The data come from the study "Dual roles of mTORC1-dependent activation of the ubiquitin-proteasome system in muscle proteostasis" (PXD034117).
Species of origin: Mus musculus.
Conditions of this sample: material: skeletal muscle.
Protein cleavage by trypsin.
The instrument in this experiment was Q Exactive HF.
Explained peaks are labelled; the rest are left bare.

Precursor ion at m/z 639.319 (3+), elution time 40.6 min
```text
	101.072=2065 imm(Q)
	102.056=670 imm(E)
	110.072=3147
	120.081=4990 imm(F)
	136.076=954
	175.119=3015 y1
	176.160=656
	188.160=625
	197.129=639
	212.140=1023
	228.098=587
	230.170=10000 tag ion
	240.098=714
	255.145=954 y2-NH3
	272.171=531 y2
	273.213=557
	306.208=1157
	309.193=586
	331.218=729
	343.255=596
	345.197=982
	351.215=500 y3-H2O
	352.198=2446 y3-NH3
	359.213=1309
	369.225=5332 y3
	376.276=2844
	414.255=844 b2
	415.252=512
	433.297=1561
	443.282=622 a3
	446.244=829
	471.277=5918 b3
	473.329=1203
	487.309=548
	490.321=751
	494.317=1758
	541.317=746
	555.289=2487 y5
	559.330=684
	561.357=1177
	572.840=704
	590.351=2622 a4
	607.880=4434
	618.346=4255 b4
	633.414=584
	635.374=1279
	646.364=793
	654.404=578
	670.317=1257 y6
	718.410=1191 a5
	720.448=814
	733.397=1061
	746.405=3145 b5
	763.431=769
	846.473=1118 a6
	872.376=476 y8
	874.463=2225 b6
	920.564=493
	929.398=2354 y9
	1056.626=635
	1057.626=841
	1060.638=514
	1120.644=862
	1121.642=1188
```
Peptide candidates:
1) [TMT6plex]-PSGFQQIGSDDGEPPR (confidence 99%)
Modified residues: a TMT 6/10/11-plex tag on the N-terminus
Calculated mass: 1914.9275 Da
Explained intensity: 58%
Backbone bonds with an ion: 12 of 15
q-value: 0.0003